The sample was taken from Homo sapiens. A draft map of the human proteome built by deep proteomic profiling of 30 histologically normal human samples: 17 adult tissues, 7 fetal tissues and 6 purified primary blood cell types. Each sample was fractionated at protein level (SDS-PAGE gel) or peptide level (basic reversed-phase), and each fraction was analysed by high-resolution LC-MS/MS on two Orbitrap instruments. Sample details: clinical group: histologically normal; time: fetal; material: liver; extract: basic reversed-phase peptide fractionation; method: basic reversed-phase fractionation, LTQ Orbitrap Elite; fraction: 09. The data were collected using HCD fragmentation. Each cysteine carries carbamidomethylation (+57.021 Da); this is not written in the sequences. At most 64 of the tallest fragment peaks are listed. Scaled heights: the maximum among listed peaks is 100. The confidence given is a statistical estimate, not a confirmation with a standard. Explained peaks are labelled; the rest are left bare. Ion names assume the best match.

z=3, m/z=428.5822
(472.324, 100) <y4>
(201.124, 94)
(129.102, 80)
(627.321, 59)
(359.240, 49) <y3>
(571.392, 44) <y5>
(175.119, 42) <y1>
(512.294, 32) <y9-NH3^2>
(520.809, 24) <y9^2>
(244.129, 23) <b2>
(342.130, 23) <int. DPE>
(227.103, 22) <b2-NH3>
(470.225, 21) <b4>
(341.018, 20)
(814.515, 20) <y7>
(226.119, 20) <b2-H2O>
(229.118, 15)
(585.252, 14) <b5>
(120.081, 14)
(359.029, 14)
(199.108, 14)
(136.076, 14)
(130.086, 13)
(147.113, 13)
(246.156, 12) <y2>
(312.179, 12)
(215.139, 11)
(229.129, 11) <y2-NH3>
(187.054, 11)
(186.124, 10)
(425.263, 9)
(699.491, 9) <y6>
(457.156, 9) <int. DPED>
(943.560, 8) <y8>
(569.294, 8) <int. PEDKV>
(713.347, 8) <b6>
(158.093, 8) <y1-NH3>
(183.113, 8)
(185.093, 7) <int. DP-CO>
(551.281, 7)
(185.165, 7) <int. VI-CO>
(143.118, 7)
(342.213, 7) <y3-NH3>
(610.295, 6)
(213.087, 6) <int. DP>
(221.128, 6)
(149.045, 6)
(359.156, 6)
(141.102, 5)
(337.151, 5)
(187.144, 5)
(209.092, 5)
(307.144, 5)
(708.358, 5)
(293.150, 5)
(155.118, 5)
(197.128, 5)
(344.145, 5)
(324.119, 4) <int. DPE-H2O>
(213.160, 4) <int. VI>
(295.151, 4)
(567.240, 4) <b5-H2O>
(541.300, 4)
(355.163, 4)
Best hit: KDPEDKVILAR [0.99]
Modifications: none
Molecular formula: C56H98N16O18
Mass error: +0.2 ppm
Cleavages seen: 9 of 10
From protein: Transmembrane emp24 domain-containing protein 9 (TMED9, Q9BVK6)
Position in protein: 90-100
Taxon: Homo sapiens
Residues whose order the peaks leave open: K1-D2